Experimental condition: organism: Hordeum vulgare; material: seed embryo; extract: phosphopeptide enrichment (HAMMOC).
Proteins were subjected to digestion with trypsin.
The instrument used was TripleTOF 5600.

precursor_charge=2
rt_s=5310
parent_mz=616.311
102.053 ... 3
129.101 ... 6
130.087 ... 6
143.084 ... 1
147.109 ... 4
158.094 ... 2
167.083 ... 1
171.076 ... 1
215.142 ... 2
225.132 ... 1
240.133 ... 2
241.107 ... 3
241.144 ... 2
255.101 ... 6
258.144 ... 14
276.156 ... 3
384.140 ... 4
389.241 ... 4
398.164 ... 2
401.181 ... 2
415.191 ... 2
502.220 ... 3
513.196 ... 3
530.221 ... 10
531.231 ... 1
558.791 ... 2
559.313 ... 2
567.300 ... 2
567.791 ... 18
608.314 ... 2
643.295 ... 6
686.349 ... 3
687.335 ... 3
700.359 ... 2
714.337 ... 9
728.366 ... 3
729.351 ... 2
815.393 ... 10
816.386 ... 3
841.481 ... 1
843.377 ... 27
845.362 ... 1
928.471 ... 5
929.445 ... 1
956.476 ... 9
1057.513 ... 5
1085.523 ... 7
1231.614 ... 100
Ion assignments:
276.156  y2 +EK
389.241  y3 +I
558.791  y9++
401.181  b3 +DRE
530.221  b4 +E
643.295  b5 +I
714.337  b6 +A
843.377  b7 +E
956.476  b8 +I
1085.523  b9 +E
130.087  y1-NH3
258.144  y2-H2O
513.196  b4-NH3
686.349  a6
815.393  a7
928.471  a8
1057.513  a9
1231.614  p
415.191  REE internal
Rank 1: DREEIAEIEK
Estimated probability: 99%
Modified residues: none
Monoisotopic mass: 1230.6092 Da
Share of listed intensity explained: 73%
Bond coverage: 8 of 9
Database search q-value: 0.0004
Order taken from the database: R2-E3